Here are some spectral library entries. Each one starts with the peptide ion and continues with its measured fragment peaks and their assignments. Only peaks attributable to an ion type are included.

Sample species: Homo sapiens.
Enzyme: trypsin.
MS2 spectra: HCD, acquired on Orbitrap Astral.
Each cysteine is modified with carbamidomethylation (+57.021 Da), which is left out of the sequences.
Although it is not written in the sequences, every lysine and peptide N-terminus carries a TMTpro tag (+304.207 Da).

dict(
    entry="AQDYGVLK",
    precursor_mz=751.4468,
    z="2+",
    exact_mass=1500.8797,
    ms2=[(305.214,68,"cleaved tag"),(348.256,35,"a1"),(376.249,55,"b1"),(451.319,93,"y1"),(504.310,46,"b2"),(564.405,58,"y2"),(619.336,98,"b3"),(720.491,41,"y4"),(782.401,72,"b4"),(839.421,51,"b5"),(883.550,100,"y5"),(910.500,32,"a6"),(938.494,67,"b6"),(1023.579,22,"a7"),(1051.582,40,"b7"),(1126.640,30,"y7")]
)
Confidence in the match: 99%

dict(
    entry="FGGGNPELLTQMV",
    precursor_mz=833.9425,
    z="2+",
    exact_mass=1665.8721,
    ms2=[(118.086,5,"y1"),(120.080,3,"imm(F)"),(199.107,7,"PE-CO internal"),(227.102,25,"PE internal"),(230.113,13,"TQ internal"),(249.127,6,"y2"),(325.189,4,"LTQ-H2O internal"),(340.186,11,"PEL internal"),(343.195,4,"LTQ internal"),(359.174,8,"y3-H2O"),(361.152,3,"TQM internal"),(424.290,3,"a1"),(452.280,11,"b1"),(509.304,4,"b2"),(566.323,5,"b3"),(623.349,11,"b4"),(709.396,4,"a5"),(737.388,100,"b5"),(935.487,3,"a7"),(946.460,4,"b7-NH3"),(963.486,42,"b7"),(1076.567,14,"b8"),(1189.660,3,"b9")]
)
Confidence in the match: 99%

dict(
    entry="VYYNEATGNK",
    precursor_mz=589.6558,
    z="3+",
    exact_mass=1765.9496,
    ms2=[(136.075,83,"imm(Y)"),(159.076,6,"TG internal"),(173.091,6,"AT internal"),(216.098,8,"NE-CO internal"),(226.081,6,"NE-H2O internal"),(244.092,10,"NE internal"),(278.115,9,"YN internal"),(305.215,34,"cleaved tag"),(376.289,9,"a1"),(404.280,44,"b1"),(451.319,34,"y1"),(539.352,9,"a2"),(565.361,35,"y2"),(567.345,100,"b2"),(605.357,12,"y3-NH3"),(622.382,48,"y3"),(723.426,25,"y4"),(730.407,63,"b3"),(776.463,10,"y5-H2O"),(844.452,38,"b4"),(973.492,29,"b5"),(1044.529,4,"b6")]
)
Confidence in the match: 99%